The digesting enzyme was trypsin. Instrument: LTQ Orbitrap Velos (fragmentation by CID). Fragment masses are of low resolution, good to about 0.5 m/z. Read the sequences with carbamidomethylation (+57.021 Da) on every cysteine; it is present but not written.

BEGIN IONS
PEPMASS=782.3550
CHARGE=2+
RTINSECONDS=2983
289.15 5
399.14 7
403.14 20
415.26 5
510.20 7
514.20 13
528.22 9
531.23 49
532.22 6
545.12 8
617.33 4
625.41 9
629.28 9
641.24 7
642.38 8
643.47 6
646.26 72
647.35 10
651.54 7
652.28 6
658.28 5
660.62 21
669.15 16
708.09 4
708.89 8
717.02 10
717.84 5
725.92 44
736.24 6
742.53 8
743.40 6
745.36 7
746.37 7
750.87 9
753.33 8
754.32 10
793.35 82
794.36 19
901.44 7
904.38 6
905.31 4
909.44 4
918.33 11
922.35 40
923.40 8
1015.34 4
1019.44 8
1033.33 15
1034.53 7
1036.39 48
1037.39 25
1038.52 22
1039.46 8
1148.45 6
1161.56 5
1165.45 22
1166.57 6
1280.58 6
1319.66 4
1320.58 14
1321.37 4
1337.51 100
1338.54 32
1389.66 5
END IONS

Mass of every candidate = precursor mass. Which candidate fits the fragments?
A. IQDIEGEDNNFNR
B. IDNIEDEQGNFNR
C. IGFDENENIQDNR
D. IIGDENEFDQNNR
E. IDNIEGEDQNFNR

D

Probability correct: 99%
Peak labels:
289.15  y2
399.14  b4
403.14  y3
510.20  b5-H2O
514.20  y4-NH3
528.22  b5
531.23  y4
532.22  y4 iso1
629.28  y5-NH3
642.38  b6
646.26  y5
647.35  y5 iso1
669.15  y11++
725.92  y12++
753.33  b7-H2O
754.32  b7-NH3
793.35  y6
794.36  y6 iso1
901.44  b8-NH3
904.38  y7-H2O
918.33  b8
922.35  y7
923.40  y7 iso1
1015.34  b9-H2O
1019.44  y8-NH3
1033.33  b9
1036.39  y8
1037.39  y8 iso1
1148.45  y9-NH3
1161.56  b10
1165.45  y9
1166.57  y9 iso1
1280.58  y10
1337.51  y11
1338.54  y11 iso1
1389.66  b12